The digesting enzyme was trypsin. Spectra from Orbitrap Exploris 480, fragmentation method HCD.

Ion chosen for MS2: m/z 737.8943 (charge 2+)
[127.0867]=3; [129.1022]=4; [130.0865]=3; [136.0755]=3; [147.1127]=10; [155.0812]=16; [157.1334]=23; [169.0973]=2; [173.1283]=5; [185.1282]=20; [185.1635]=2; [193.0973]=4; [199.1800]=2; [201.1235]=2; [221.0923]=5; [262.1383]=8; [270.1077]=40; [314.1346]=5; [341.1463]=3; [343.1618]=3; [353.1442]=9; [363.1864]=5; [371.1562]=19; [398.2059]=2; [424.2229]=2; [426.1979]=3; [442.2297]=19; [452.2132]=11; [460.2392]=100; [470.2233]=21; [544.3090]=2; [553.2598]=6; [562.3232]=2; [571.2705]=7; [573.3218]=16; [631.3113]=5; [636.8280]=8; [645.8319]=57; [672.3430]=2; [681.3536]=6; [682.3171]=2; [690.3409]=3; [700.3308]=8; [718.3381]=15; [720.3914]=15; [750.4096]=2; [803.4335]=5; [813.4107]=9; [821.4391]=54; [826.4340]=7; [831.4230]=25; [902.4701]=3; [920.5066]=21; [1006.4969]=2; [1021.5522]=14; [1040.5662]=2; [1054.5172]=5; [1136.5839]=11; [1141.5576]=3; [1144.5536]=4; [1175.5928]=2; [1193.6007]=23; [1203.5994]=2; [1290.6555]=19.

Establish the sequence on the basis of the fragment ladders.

The precursor at m/z 737.8943 with charge 2+ has a neutral mass of 1473.774 Da.

y series read C-terminus first; origin at water plus a proton (19.018):
y1 147.1127: +128.0949 = K
y2 262.1383: +115.0256 = D
y3 363.1864: +101.0481 = T
y4 460.2392: +97.0528 = P
y5 573.3218: +113.0826 = L/I
y6 720.3914: +147.0696 = F
y7 821.4391: +101.0477 = T
y8 920.5066: +99.0675 = V
y9 1021.5522: +101.0456 = T
y10 1136.5839: +115.0317 = D
y11 1193.6007: +57.0168 = G
y12 1290.6555: +97.0548 = P
Spacing between the final y ion and MH+: 184.13 = a gap consistent with A + L/I

Putting the steps together: (184.13 Da)PGDTVTFLPTDK. This is not a full sequence. Read L as L or I.

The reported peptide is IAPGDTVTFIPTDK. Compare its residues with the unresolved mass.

The gap of 184.13 is IA, calculated 184.121.
Total: 1473.772 Da calculated, 1473.774 Da from the precursor.

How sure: near certain, 99%
Ion assignments: 147.1127 is y1, 262.1383 is y2, 363.1864 is y3, 460.2392 is y4, 573.3218 is y5, 720.3914 is y6, 821.4391 is y7, 920.5066 is y8, 1021.5522 is y9, 1136.5839 is y10, 1193.6007 is y11, 1290.6555 is y12, 645.8319 is y12++, 681.3536 is y13++, 185.1282 is b2, 129.1022 is y1-H2O, 130.0865 is y1-NH3, 442.2297 is y4-H2O, 803.4335 is y7-H2O, 1175.5928 is y11-H2O, 636.8280 is y12-H2O++, 672.3430 is y13-H2O++, 157.1334 is a2, 127.0867 is PG-CO internal, 155.0812 is PG internal, 169.0973 is AP internal, 173.1283 is TV-CO internal, 201.1235 is TV internal, 270.1077 is PGD internal, 314.1346 is PTD internal, 341.1463 is APGD internal, 371.1562 is PGDT internal, 470.2233 is PGDTV internal, 571.2705 is PGDTVT internal